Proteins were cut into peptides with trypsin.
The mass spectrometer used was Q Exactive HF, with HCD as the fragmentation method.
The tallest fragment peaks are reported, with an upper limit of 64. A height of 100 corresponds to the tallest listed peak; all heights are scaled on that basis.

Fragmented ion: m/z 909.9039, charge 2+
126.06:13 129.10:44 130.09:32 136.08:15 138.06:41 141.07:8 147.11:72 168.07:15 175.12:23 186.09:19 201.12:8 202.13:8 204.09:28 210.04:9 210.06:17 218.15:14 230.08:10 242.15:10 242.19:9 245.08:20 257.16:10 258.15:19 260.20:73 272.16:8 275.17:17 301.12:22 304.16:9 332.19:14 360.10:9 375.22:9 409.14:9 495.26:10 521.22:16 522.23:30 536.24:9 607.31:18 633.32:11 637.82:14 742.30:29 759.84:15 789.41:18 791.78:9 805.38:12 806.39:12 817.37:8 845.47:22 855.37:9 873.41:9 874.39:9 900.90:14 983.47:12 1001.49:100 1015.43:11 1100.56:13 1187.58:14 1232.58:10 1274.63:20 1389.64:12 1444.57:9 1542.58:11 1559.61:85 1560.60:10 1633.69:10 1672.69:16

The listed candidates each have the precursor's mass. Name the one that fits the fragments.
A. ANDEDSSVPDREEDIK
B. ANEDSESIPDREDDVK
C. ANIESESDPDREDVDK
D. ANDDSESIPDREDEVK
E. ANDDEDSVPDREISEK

Candidate A. b and y ions matched in the spectrum: 20 for A, 7 for B, 6 for C, 12 for D and 10 for E.

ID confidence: 99%
Assignments: 129.10 y1-H2O, 130.09 y1-NH3, 147.11 y1, 186.09 b2, 230.08 int ND, 242.19 y2-H2O, 245.08 int DE, 260.20 y2, 301.12 b3, 360.10 int DED, 375.22 y3, 633.32 y5, 637.82 y11++, 742.30 int PDREED, 759.84 y13++, 789.41 y6, 817.37 y14++, 874.39 y15++, 900.90 p-H2O++, 983.47 y8-H2O, 1001.49 y8, 1100.56 y9, 1187.58 y10, 1274.63 y11, 1389.64 y12, 1444.57 b13, 1542.58 b14-NH3, 1559.61 b14, 1633.69 y14, 1672.69 b15